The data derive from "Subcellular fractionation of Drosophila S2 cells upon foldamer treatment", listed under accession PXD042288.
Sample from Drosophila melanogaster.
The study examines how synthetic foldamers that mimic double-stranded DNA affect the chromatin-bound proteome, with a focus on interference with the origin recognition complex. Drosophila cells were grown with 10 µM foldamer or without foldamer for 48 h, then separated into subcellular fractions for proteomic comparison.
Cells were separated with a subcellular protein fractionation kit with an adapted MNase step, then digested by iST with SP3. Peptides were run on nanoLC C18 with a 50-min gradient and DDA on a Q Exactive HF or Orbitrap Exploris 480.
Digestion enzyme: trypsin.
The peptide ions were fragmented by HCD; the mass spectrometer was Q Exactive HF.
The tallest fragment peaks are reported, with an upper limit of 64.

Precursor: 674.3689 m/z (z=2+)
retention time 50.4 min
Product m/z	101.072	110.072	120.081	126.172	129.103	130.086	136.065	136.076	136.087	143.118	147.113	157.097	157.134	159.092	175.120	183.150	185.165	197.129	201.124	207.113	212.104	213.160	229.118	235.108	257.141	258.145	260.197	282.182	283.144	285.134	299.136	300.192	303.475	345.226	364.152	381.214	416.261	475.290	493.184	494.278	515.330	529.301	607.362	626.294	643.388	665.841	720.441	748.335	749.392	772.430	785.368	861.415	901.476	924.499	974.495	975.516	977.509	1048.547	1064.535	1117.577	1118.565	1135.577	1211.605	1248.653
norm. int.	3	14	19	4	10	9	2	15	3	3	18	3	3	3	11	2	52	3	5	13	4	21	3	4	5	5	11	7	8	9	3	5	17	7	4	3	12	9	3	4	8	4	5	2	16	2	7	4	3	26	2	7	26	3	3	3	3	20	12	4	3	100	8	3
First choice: VISFEEQVAGIR
Probability: 0.99
Alternatives: none close
Calculated mass: 1346.7194 Da; Backbone bonds with an ion: 10 of 11; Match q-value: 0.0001; Precursor neutral mass: 1346.723 Da
Annotated peaks: imm. Q (101.072) | imm. F (120.081) | y1 (175.120) | a2 (185.165) | internal IS (201.124) | internal SF-CO (207.113) | b2 (213.160) | internal SF (235.108) | b3-H2O (282.182) | b3 (300.192) | y3 (345.226) | internal SFE (364.152) | y4 (416.261) | y5 (515.330) | y6 (643.388) | y7 (772.430) | y8 (901.476) | y9 (1048.547) | y10-H2O (1117.577) | y10-NH3 (1118.565) | y10 (1135.577) | y11 (1248.653)
Likely co-fragmented peptide: HFSVEGQLEFR/2 at m/z 674.84, with b2 (285.134) | y6 (749.392) | y8 (977.509) | y9 (1064.535) | y10 (1211.605)